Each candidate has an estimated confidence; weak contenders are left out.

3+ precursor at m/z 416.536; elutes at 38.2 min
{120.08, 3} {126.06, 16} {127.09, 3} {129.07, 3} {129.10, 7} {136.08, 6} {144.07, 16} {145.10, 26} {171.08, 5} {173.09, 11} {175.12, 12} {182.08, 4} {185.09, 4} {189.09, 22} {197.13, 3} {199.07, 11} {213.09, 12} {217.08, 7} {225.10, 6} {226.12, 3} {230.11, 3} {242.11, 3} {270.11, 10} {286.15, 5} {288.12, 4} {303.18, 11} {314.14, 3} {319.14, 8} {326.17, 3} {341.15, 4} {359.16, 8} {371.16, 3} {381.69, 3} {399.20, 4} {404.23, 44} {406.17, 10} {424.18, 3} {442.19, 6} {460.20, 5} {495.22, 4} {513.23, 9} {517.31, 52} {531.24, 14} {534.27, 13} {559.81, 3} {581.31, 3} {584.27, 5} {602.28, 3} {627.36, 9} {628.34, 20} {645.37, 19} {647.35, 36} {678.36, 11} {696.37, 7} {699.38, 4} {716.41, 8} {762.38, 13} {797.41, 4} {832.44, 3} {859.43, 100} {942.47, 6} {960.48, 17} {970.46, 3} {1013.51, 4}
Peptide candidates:
  DTATPDIKSHY (0.99)
Matched intensity: 46%; Backbone bonds with an ion: 9 of 10; Species: Homo sapiens; Precursor neutral mass: 1246.586 Da; Stretches of unproven order: D1-T2
Fragment annotation: {"182.08": "y1", "319.14": "y2", "406.17": "y3", "534.27": "y4", "647.35": "y5", "762.38": "y6", "381.69": "y6^2+", "859.43": "y7", "960.48": "y8", "217.08": "b2", "288.12": "b3", "942.47": "y8-H2O", "1013.51": "y9-H2O", "199.07": "b2-H2O", "270.11": "b3-H2O", "371.16": "b4-H2O", "189.09": "a2", "185.09": "int PD-CO", "213.09": "int PD", "225.10": "int SH", "314.14": "int TPD", "326.17": "int PDI", "678.36": "int PDIKSH", "136.08": "imm(Y)"}
Likely co-fragmented peptide: TAADTAAQITQR (3+), giving b2 173.09, y1 175.12, y2 303.18, b4 359.16, y3 404.23, b5 460.20, y4 517.31, b6 531.24, b7 602.28, y5 645.37, y6 716.41

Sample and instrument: Source organism: Homo sapiens. Sample details: material: primary tumor tissue (colon); clinical group: colorectal adenocarcinoma; extract: HLA class I peptides (W6/32 immunoprecipitation). Prep note: protease digestion skipped. Mass spectrometer: Orbitrap Ascend.